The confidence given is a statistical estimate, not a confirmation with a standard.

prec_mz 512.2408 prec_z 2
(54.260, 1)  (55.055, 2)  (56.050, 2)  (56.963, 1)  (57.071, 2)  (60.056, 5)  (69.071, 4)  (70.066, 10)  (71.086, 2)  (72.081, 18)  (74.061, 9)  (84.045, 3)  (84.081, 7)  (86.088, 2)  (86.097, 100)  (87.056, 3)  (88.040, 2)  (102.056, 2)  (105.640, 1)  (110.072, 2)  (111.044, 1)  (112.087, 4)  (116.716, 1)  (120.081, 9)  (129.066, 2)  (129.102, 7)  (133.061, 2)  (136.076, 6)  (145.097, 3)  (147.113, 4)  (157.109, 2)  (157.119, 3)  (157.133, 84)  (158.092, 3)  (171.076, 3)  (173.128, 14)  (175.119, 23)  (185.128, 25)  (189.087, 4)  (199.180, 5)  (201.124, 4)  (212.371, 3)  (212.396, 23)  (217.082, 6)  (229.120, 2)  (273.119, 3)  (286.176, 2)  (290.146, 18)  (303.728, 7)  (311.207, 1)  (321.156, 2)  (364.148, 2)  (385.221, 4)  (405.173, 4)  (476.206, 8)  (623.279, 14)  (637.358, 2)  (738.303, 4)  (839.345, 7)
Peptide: AITDFADDR (confidence 0.99)
Backbone bonds with an ion: 7 of 8
Source protein: Ribosome maturation factor RimM (rimM, A0A3F3H6E1)
Species: Fructobacillus tropaeoli
Stretches of unproven order: A1-I2
What each peak is:
y(1)+	175.119
y(2)+	290.146
y(3)+	405.173
y(4)+	476.206
y(5)+	623.279
y(6)+	738.303
y(7)+	839.345
b(2)+	185.128
b(3)+	286.176
y(1)-H2O+	157.109
y(1)-NH3+	158.092
y(2)-NH3+	273.119
a(2)+	157.133
int. TD-CO	189.087
int. TD	217.082
int. TDF	364.148
imm. T	74.061
imm. L/I	86.097
imm. D	88.040
imm. R-NH3	112.087
imm. F	120.081

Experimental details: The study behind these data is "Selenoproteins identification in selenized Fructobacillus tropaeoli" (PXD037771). The sample analysed here came from Fructobacillus tropaeoli. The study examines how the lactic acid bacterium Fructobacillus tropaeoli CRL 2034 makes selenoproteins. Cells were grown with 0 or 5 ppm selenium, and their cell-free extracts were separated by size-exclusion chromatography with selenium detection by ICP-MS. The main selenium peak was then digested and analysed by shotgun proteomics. The sample: strain: CRL 2034; material: cell-free extract; medium: MRSf; time: 24 h growth; extract: size-exclusion chromatography selenium peak fraction, trypsin digest. The sample was digested using trypsin. Measured on Q Exactive HF (HCD).